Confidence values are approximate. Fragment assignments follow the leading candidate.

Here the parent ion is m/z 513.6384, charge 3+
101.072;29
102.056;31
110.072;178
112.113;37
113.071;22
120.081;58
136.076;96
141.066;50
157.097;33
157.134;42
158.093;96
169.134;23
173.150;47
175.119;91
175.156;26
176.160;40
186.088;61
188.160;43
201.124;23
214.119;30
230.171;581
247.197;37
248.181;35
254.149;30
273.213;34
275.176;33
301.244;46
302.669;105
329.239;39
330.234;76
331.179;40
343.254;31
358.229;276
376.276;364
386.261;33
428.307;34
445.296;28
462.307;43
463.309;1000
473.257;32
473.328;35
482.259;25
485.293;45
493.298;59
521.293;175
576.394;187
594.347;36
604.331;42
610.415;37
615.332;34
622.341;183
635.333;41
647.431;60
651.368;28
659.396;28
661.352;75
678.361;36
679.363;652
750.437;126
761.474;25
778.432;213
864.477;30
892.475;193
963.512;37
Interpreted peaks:
101.072  Imm-Q
136.076  Imm-Y
157.097  internal-GV
158.093  internal-NA-CO
186.088  internal-NA
201.124  internal-IS
214.119  internal-VN
230.171  intact tag
330.234  a1
358.229  b1
376.276  y1
445.296  y2-H2O
463.309  y2
493.298  a2
521.293  b2
576.394  y3
594.347  a3
604.331  b3-H2O
622.341  b3
647.431  y4
651.368  a4
661.352  b4-H2O
679.363  b4
750.437  a5
761.474  y5
778.432  b5
864.477  a6
892.475  b6
963.512  b7
Candidate sequences:
#1 [TMT6plex]-QYTGVNAISK[TMT6plex] (prob. 99%)
Elemental formula: C63[13C]8H117N15[15N]2O20 | Precursor error: +4.1 ppm | Intensity explained: 76% | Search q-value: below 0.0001 | Protein match: Actin-related protein 3 (Actr3, Q99JY9) | Protein positions: 255-264

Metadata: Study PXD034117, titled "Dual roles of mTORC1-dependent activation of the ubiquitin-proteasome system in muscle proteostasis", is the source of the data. The sample originates from Mus musculus. Sample conditions: material: skeletal muscle. The proteins underwent trypsin digestion. MS/MS acquired on Q Exactive HF.